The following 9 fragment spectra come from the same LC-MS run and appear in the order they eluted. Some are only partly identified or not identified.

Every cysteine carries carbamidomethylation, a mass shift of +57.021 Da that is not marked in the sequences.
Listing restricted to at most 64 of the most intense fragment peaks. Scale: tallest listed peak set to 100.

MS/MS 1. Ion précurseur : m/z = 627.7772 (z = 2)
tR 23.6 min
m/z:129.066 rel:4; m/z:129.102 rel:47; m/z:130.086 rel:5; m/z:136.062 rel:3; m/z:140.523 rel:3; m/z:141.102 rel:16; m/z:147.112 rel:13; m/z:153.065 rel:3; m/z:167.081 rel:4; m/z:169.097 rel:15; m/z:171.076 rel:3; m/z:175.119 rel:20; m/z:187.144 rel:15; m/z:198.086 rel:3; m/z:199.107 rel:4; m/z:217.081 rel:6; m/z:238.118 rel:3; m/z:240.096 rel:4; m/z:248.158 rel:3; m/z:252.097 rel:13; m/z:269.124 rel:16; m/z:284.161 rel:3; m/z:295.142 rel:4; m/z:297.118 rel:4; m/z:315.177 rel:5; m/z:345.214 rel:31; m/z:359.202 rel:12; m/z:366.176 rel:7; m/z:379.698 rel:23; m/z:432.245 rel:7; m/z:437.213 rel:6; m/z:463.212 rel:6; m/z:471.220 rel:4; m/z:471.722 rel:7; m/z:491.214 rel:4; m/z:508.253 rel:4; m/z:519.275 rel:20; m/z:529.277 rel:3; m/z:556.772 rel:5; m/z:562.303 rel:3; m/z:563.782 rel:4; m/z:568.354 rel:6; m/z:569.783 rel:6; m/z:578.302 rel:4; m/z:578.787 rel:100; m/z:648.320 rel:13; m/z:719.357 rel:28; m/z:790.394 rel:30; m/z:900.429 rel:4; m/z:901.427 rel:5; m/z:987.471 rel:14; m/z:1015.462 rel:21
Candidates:
1. APS(+79.97)QAAESSPTK picked at isotope +1 (almost certain)
Calculated monoisotopic mass: 1252.5337 Da; Source protein: RalBP1-associated Eps domain-containing protein 2 (Reps2, Q80XA6); Residues the ladder does not order: A1-P2, S3-Q4
What each peak is: y1-H2O = 129.10, y1-NH3 = 130.09, a2 = 141.10, y1 = 147.11, b2 = 169.10, b3-H3PO4 = 238.12, y2 = 248.16, y3 = 345.21, b4-H3PO4 = 366.18, y4 = 432.25, b5-H3PO4 = 437.21, b6-H3PO4 = 508.25, y5 = 519.28, y6 = 648.32, y7 = 719.36, y8 = 790.39, y9-H2O = 900.43, y9-NH3 = 901.43, y10-H3PO4 = 987.47

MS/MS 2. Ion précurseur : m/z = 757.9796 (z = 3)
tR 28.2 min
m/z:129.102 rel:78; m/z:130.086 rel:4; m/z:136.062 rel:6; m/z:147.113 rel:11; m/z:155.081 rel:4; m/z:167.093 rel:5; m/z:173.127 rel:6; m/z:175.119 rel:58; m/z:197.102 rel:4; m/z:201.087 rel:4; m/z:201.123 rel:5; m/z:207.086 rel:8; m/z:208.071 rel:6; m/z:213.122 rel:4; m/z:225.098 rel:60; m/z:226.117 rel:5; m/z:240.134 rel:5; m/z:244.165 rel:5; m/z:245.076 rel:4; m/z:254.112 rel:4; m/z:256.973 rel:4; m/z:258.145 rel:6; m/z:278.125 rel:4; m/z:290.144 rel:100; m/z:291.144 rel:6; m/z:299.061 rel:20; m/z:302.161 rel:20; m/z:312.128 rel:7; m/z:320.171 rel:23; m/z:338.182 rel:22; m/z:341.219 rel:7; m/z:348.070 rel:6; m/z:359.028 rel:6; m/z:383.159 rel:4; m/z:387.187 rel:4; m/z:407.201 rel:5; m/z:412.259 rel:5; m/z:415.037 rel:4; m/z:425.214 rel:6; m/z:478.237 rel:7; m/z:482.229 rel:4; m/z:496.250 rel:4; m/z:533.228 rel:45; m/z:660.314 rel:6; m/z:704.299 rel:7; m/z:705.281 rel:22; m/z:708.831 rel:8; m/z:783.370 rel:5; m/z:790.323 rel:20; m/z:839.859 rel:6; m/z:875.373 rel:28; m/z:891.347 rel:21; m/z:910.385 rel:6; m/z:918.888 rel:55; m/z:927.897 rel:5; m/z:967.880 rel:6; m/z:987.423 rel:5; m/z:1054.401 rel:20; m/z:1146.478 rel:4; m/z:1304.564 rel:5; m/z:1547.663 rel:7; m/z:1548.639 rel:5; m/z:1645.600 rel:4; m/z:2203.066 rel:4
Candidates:
1. ISHSAVGDRQS(+79.97)YGEGDQDDR (almost certain)
Calculated monoisotopic mass: 2270.9189 Da; Source protein: Actin-binding LIM protein 2 (Ablim2, Q8BL65); Termini: one end was not made by the enzyme; Residues the ladder does not order: I1-S2, V6-S11, G13-E14, G15-D16, Q17-D18
What each peak is: a2 = 173.13, y1 = 175.12, int(SH-CO) = 197.10, b2 = 201.12, int(SH-H2O) = 207.09, int(SH) = 225.10, int(SAV-H2O) = 240.13, int(SAV) = 258.15, y2 = 290.14, int(SHS) = 312.13, b3-H2O = 320.17, b3 = 338.18, b4-H2O = 407.20, b4 = 425.21, b5-H2O = 478.24, b5 = 496.25, y4 = 533.23, y12-H3PO4++ = 704.30, y6 = 705.28, y14-H3PO4++ = 790.32, y15-H3PO4++ = 839.86, y16-H3PO4++ = 875.37, y8 = 891.35, y17-H3PO4++ = 918.89, y17++ = 967.88, y18-H3PO4++ = 987.42, y9 = 1054.40

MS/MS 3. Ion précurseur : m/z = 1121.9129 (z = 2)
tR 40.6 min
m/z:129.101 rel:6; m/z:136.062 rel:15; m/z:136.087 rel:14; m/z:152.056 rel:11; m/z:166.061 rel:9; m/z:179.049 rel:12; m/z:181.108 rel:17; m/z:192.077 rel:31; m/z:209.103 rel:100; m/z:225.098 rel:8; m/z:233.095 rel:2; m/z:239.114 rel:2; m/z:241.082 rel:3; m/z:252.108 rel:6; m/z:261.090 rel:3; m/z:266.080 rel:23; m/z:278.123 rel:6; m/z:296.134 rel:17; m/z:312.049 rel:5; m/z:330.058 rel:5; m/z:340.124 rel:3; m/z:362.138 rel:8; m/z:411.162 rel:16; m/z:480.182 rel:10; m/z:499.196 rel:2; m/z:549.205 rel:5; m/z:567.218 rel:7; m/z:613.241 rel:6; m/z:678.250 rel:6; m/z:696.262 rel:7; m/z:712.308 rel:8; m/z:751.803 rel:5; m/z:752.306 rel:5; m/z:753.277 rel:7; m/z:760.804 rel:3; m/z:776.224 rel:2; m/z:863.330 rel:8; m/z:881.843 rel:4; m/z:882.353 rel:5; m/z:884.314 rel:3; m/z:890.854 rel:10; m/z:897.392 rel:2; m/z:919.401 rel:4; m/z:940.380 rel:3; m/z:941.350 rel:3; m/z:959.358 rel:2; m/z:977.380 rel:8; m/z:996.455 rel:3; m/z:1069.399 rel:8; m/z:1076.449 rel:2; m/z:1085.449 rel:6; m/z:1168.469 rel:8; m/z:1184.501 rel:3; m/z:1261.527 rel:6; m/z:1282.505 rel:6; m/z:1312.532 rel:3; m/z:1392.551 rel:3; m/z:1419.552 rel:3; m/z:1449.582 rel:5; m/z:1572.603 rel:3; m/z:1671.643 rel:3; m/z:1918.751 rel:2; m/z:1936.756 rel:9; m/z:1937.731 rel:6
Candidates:
1. AHSDS(+79.97)SEGMGQVNHTMEVSC (more likely than not)
2. AHSDSS(+79.97)EGMGQVNHTMEVSC (less likely)
Source protein: Protein NDRG4 (Ndrg4, Q8BTG7)
What each peak is (first sequence): y1 = 179.05, a2 = 181.11, b2 = 209.10, int(HS) = 225.10, int(TM) = 233.10, int(HT) = 239.11, int(NH) = 252.11, int(ME) = 261.09, y2 = 266.08, b3-H2O = 278.12, b3 = 296.13, int(HSD) = 340.12, int(TME) = 362.14, b4 = 411.16, b5-H3PO4 = 480.18, int(HTME) = 499.20, b6-H3PO4 = 567.22, b7-H3PO4 = 696.26, b8-H3PO4 = 753.28, b15-H3PO4++ = 760.80, b7-H2O = 776.22, y7 = 863.33, b9-H3PO4 = 884.31, b17-H3PO4++ = 890.85, b18-H3PO4++ = 940.38, y8 = 977.38, b11-H3PO4 = 1069.40, y9 = 1076.45, b12-H3PO4 = 1168.47, y11 = 1261.53, b13-H3PO4 = 1282.51, y13 = 1449.58, y18-H3PO4 = 1936.76

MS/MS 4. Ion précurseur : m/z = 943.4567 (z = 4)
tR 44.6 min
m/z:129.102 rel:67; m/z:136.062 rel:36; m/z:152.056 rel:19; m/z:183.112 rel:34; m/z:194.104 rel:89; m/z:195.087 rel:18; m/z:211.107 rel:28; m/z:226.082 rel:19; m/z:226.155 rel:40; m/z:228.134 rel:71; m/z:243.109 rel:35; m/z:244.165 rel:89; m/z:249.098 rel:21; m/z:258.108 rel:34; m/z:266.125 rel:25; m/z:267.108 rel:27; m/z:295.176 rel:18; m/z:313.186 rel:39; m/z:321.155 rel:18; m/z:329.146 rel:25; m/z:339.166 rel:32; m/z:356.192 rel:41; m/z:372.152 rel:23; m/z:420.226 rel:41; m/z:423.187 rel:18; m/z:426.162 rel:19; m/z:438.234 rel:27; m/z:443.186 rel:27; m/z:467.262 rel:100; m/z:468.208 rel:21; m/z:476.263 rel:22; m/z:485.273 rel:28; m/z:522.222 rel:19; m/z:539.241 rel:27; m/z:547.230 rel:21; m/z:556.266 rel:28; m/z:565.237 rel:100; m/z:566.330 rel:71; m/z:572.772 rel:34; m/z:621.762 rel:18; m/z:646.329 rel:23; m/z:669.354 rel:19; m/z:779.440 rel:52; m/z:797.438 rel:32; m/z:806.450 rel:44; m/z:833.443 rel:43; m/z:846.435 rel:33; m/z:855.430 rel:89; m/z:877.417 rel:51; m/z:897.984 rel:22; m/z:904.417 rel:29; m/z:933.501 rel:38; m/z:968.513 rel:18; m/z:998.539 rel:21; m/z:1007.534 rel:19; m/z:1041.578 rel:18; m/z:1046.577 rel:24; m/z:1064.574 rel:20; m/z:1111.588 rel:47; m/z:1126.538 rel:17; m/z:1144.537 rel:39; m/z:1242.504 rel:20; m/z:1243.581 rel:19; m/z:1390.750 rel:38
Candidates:
1. LNQEALQTGRPLS(+79.97)PIGHAPGPSVKPTS(+79.97)PSKPGS(+79.97)PK (highly likely)
Calculated monoisotopic mass: 3769.7995 Da; Source protein: Synaptopodin (Synpo, Q8CC35); Residues the ladder does not order: L1-N2, E4-A5, Q7-R10, P11-A18, P19-K24, P25-S27, P28-K30, P31-S33, P34-K35
What each peak is: y1-H2O = 129.10, int(GH) = 195.09, b2-NH3 = 211.11, y4-NH3++ = 226.08, y2-H2O = 226.16, b2 = 228.13, int(NQ) = 243.11, y2 = 244.17, int(QE) = 258.11, int(GHA) = 266.13, y3-H3PO4 = 313.19, int(QEA) = 329.15, b3-NH3 = 339.17, b3 = 356.19, int(NQE) = 372.15, int(PGPSV) = 438.23, int(NQEA) = 443.19, y5-H3PO4 = 467.26, b4-NH3 = 468.21, int(PIGHA) = 476.26, b5-NH3 = 539.24, y5-H2O = 547.23, b5 = 556.27, y5 = 565.24, int(PGPSVK) = 566.33, y11-H3PO4++ = 572.77, y11++ = 621.76, b6 = 669.35, y8-H3PO4 = 779.44, y17-H3PO4++ = 855.43, y8 = 877.42, b17-H3PO4++ = 897.98, y17++ = 904.42, b18-H3PO4++ = 933.50, b10 = 1111.59, y11-H3PO4 = 1144.54, y11 = 1242.50, b13-H3PO4 = 1390.75

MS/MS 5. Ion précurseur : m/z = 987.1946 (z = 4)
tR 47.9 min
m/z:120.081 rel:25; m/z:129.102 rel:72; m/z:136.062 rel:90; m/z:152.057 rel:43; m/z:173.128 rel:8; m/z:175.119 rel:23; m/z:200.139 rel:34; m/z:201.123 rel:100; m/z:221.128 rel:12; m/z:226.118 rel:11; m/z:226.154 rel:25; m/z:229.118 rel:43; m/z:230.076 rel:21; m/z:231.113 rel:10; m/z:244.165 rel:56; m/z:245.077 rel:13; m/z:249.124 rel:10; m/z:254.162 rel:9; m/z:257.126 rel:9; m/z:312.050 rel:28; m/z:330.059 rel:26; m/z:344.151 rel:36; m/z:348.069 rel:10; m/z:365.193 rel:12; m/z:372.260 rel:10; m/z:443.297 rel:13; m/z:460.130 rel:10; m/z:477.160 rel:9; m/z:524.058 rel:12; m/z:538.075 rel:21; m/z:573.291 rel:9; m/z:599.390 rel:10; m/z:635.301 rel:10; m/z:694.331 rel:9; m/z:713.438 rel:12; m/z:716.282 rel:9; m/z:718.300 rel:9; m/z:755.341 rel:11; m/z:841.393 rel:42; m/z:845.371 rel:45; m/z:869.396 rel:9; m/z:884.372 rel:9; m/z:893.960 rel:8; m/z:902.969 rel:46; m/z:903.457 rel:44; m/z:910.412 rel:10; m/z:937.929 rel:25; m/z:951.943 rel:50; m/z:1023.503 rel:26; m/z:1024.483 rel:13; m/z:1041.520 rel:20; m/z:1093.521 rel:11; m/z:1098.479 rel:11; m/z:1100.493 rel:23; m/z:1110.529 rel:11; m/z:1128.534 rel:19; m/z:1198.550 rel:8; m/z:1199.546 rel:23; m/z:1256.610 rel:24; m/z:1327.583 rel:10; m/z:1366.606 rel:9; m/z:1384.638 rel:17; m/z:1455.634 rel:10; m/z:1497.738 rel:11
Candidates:
1. DLDENEVERPEEENASANPPS(+79.97)GIEEEAAENGVAKPK picked at isotope +2 (highly likely)
Calculated monoisotopic mass: 3942.7280 Da; Source protein: Pre-mRNA 3'-end-processing factor FIP1 (Fip1l1, Q9D824); Residues the ladder does not order: D1-L2, E4-E6, V7-R9, P10-E12, E13-N18, P19-E29, G31-V32, P35-K36
What each peak is: y1-H2O = 129.10, a2 = 201.12, y2-H2O = 226.15, b2 = 229.12, y2 = 244.17, b3 = 344.15, y3 = 372.26, y4 = 443.30, y6 = 599.39, y7 = 713.44, b6 = 716.28, y18-H3PO4++ = 902.97, y18++ = 951.94, b9 = 1100.49, b12 = 1455.63

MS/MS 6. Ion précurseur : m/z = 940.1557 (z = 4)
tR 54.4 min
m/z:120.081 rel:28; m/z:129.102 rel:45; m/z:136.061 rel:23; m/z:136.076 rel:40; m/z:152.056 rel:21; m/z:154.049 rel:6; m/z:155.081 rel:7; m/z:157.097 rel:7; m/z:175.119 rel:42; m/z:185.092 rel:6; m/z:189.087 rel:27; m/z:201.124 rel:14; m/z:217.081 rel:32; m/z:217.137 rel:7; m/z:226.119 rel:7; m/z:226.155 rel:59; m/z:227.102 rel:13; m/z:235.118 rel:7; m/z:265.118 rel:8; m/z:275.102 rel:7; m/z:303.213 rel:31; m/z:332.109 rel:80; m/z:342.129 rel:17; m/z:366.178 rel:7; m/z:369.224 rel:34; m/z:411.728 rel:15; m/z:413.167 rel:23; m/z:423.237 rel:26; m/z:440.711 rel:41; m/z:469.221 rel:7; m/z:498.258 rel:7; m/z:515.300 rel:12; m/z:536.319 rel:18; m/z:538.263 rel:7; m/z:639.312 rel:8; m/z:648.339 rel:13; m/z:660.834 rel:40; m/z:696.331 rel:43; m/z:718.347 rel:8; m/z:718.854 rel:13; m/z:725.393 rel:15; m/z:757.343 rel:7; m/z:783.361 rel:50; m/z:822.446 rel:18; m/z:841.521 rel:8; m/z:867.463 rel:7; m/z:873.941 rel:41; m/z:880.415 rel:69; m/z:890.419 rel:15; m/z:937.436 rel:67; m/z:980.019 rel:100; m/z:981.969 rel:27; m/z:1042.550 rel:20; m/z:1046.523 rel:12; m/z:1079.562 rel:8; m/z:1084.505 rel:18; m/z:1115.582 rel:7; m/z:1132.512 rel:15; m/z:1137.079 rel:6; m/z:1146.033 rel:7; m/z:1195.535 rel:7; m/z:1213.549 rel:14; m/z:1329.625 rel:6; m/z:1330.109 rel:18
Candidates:
1. KS(+79.97)PSS(+79.97)ES(+79.97)EAENVDAQPQSTVRPEEIPPIPENR (less likely)
2. KS(+79.97)PS(+79.97)SES(+79.97)EAENVDAQPQSTVRPEEIPPIPENR (less likely)
3. KS(+79.97)PS(+79.97)S(+79.97)ESEAENVDAQPQSTVRPEEIPPIPENR (less likely)
4. KSPS(+79.97)S(+79.97)ES(+79.97)EAENVDAQPQSTVRPEEIPPIPENR (less likely)
Source protein: Peptidyl-prolyl cis-trans isomerase G (Ppig, A2AR02)
What each peak is (first sequence): y1 = 175.12, y7++ = 411.73, y6 = 725.39, y7 = 822.45, y15++ = 867.46, y17++ = 980.02, y19++ = 1079.56, y20++ = 1137.08

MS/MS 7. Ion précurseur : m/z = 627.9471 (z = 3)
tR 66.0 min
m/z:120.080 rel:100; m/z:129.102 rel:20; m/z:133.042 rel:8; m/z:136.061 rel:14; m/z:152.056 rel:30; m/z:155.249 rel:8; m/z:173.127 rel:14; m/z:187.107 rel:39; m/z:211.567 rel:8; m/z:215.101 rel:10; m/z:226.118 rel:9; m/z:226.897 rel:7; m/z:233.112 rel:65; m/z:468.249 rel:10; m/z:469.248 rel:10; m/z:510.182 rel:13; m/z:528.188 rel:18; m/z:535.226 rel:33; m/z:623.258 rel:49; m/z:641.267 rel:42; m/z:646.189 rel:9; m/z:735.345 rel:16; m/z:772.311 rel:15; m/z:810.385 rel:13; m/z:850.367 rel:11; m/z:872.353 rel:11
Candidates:
1. (+43.01)-MHESLMLFDSICNNK (about even)
What each peak is: immonium F = 120.08, y1-H2O = 129.10, immonium C(cam) = 133.04, b4-H2O = 510.18, b4 = 528.19, y4 = 535.23, b5-H2O = 623.26, b5 = 641.27, y6 = 735.35, b6 = 772.31, y7 = 850.37

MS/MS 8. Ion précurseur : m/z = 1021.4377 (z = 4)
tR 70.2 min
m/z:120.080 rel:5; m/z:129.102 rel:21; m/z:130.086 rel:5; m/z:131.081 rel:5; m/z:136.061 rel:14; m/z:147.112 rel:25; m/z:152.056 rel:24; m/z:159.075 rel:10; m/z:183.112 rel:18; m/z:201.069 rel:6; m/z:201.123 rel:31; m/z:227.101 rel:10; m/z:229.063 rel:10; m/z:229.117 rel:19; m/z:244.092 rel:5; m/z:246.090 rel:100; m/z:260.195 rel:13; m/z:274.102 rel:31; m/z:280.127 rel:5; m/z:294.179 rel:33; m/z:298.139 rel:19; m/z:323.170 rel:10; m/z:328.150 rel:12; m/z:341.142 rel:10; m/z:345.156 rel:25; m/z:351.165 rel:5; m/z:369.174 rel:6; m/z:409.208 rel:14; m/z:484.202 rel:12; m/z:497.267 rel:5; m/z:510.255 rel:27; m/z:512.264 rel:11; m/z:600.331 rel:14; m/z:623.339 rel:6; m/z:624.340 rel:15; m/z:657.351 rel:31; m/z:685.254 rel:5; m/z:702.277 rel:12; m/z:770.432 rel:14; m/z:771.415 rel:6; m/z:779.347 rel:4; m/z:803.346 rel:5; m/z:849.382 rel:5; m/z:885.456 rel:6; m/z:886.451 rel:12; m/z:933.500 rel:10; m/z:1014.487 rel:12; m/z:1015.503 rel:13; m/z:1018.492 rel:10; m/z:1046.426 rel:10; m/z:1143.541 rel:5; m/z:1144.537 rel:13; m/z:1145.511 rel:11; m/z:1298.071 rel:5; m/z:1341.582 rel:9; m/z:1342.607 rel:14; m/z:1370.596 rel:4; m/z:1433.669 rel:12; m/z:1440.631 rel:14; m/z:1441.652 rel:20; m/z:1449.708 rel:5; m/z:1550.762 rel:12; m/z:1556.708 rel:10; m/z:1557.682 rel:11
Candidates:
1. MNVPETMNEVLDM(+15.99)S(+79.97)DDEGEDAITGDTDKYLGPQDLK picked at isotope +1 (more likely than not)
2. MNVPETM(+15.99)NEVLDMS(+79.97)DDEGEDAITGDTDKYLGPQDLK picked at isotope +1 (less likely)
What each peak is (first sequence): y1-H2O = 129.10, y1-NH3 = 130.09, y1 = 147.11, b2-NH3 = 229.06, b2 = 246.09, y2 = 260.20, int(TGD) = 274.10, int(PET) = 328.15, int(PQD) = 341.14, b3 = 345.16, y5 = 600.33, y6 = 657.35, int(PETMNE) = 702.28, y7 = 770.43, b7 = 803.35, y8 = 933.50, y19++ = 1018.49, b9 = 1046.43, b10 = 1145.51, y13 = 1449.71, y14 = 1550.76

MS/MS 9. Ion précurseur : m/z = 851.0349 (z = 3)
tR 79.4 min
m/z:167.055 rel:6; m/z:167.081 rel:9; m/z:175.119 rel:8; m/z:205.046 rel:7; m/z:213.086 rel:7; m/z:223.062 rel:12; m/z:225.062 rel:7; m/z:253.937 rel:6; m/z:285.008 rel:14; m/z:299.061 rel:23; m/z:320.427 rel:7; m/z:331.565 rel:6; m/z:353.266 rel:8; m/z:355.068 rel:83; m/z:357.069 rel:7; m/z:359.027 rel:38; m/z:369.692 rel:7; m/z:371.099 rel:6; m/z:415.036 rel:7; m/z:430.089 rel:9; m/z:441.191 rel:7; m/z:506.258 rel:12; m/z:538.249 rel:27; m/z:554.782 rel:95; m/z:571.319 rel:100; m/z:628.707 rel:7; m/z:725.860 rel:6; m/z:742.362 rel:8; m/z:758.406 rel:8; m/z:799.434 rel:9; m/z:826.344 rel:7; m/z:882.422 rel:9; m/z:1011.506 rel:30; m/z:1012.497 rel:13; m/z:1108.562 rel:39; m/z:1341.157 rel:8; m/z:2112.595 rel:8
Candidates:
1. S(+79.97)QPPS(+79.97)PGLIAS(+79.97)PAPPDLDPEAVR (more likely than not)
What each peak is: y1 = 175.12, int(PD) = 213.09, y9++ = 506.26, int(PPDLD) = 538.25, y10++ = 554.78, y5 = 571.32, y7 = 799.43, b8-H3PO4 = 826.34, y9 = 1011.51, y10 = 1108.56

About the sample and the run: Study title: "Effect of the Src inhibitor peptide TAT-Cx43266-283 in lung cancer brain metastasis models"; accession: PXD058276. Organism of origin: Mus musculus. Sample details: extract: phosphopeptides (titanium dioxide enrichment). Cleaved with trypsin. Spectra were acquired on Q Exactive.